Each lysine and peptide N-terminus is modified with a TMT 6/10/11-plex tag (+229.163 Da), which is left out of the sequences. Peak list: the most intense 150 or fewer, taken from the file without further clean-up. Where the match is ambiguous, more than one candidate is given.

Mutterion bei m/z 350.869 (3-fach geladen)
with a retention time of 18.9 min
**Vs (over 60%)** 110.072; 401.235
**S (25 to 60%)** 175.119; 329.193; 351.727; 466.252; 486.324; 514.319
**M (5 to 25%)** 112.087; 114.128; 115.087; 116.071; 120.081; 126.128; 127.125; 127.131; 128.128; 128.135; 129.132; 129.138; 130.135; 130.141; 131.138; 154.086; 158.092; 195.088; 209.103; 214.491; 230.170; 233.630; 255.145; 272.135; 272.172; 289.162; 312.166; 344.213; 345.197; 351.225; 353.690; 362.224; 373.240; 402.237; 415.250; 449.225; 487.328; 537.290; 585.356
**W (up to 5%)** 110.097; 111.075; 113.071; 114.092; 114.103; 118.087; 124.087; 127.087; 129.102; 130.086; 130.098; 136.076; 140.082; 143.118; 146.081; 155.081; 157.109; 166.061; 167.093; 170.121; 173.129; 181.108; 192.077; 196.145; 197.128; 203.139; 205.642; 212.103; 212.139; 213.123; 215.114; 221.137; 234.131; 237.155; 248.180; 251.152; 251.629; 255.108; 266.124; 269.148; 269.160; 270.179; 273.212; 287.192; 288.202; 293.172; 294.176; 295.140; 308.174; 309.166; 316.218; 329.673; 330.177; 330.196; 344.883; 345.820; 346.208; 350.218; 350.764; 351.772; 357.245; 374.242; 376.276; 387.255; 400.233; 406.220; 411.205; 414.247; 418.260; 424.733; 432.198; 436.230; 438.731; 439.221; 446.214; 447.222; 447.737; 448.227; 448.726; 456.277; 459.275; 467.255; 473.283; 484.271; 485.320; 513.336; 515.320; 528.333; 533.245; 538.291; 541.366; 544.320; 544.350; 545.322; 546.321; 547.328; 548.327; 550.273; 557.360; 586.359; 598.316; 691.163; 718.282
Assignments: 175.119 -> y1, 272.172 -> y2, 329.193 -> y3, 466.252 -> y4, 233.630 -> y4++, 537.290 -> y5, 269.148 -> y5++, 287.192 -> b1, 344.213 -> b2, 401.235 -> b3, 514.319 -> b4, 585.356 -> b5, 157.109 -> y1-H2O, 158.092 -> y1-NH3, 255.145 -> y2-NH3, 312.166 -> y3-NH3, 449.225 -> y4-NH3, 316.218 -> a2, 373.240 -> a3, 486.324 -> a4, 557.360 -> a5, 345.197 -> p-NH3+++, 127.087 -> int GP-CO, 155.081 -> int GP, 167.093 -> int HG-CO, 181.108 -> int AH-CO, 195.088 -> int HG, 209.103 -> int AH, 266.124 -> int AHG, 110.072 -> imm. H, 112.087 -> imm. R-NH3, 230.170 -> whole tag, 126.128 -> reporter, 127.125 -> reporter, 127.131 -> reporter, 128.128 -> reporter, 128.135 -> reporter, 129.132 -> reporter, 129.138 -> reporter, 130.135 -> reporter, 130.141 -> reporter, 131.138 -> reporter, 111.075 -> imm. H isotope, 234.131 -> y4++ isotope, 330.196 -> y3 isotope, 374.242 -> a3 isotope, 402.237 -> b3 isotope, 467.255 -> y4 isotope, 487.328 -> a4 isotope, 515.320 -> b4 isotope, 538.291 -> y5 isotope, 586.359 -> b5 isotope
Possible peptides:
- GGGIAHGPR - 99%
PTMs: only the fixed ones
Calculated monoisotopic mass: 1049.5933 Da
Share of listed intensity explained: 70%
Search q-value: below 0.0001
Protein: Large ribosomal subunit protein uL4m (MRPL4, F6WYA2)
Location: 154-162
Species: Equus caballus
Neutral mass: 1049.585 Da
Order not shown by the fragments: none

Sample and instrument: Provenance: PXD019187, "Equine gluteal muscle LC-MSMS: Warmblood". Source organism: Equus caballus. The sample: strain: Warmblood; material: gluteus medius muscle; mixed groups: myofibrillar myopathy and control horses in one TMT10 set; extract: RIPA buffer protein extract, tryptic peptides. Protease used: trypsin. Mass spectrometer: Q Exactive HF.